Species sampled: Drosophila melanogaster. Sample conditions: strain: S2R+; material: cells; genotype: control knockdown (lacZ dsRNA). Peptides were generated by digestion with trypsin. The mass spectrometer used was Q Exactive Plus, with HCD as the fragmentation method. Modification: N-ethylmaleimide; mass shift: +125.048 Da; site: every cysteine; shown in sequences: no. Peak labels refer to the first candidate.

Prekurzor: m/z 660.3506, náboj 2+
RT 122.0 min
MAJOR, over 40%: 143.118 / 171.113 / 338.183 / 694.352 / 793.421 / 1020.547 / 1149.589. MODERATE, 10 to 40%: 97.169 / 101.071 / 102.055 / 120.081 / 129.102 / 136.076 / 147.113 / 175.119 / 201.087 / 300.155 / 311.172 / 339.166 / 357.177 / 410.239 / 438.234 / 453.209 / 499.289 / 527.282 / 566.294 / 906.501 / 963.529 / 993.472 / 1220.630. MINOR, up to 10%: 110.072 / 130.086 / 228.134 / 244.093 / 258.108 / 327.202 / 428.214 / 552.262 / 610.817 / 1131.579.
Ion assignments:
175.119,y1 +R
338.183,y2 +Y
453.209,y3 +D
566.294,y4 +L
694.352,y5 +Q
793.421,y6 +V
906.501,y7 +L
963.529,y8 +G
1020.547,y9 +G
1149.589,y10 +E
1220.630,y11 +A
610.817,y11^2+
171.113,b2 +VA
300.155,b3 +E
357.177,b4 +G
527.282,b6 +GL
1131.579,y10-18
339.166,b4-18
143.118,a2
499.289,a6
201.087,internal AE
228.134,internal VQ
244.093,internal EGG
258.108,internal AEG
327.202,internal GGLV
101.071,immonium Q
102.055,immonium E
136.076,immonium Y
ID: VAEGGLVQLDYR, probability 99%
Modifications: none | Chemical formula: C58H94N16O19 | Calculated monoisotopic mass: 1318.6881 Da | Error: -1.1 ppm | Explained intensity: 84% | Neutral mass: 1318.687 Da